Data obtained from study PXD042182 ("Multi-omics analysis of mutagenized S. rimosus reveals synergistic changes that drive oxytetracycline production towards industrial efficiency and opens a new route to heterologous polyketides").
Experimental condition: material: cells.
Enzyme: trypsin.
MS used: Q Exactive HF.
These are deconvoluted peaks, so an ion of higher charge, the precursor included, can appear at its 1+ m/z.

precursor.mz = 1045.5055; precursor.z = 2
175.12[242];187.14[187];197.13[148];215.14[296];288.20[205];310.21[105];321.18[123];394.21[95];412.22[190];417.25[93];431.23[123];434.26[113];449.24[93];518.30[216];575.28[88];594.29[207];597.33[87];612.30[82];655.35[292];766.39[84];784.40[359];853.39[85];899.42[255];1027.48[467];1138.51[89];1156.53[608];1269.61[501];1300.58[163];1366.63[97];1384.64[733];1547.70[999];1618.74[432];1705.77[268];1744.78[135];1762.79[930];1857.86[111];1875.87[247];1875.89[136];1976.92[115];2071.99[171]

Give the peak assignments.
y1 at 175.12; y2 at 288.20; y3 at 417.25; y4 at 518.30; y5 at 655.35; y6 at 784.40; y7 at 899.42; y8 at 1027.48; y9 at 1156.53; y10 at 1269.61; y11 at 1384.64; y12 at 1547.70; y13 at 1618.74; y14 at 1705.77; y14++ at 853.39; y15 at 1762.79; y16 at 1875.87; y17 at 1976.92; b2 at 215.14; y6-H2O at 766.39; y9-H2O at 1138.51; y11-H2O at 1366.63; y15-H2O at 1744.78; y16-H2O at 1857.86; b2-H2O at 197.13; b3-H2O at 310.21; a2 at 187.14

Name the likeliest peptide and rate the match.
ITIGSAYDLEQDEHTEIR
Est. probability: 99%
Could also be: none

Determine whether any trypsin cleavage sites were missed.
Count: 0.

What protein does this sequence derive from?
Cell shape-determining protein MreB (mreB2, A0ABY3Z675), residues 210 to 227.

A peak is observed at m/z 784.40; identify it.
m/z 784.40 is assigned as y6, that is, the last 6 residues (EHTEIR), charge 1+.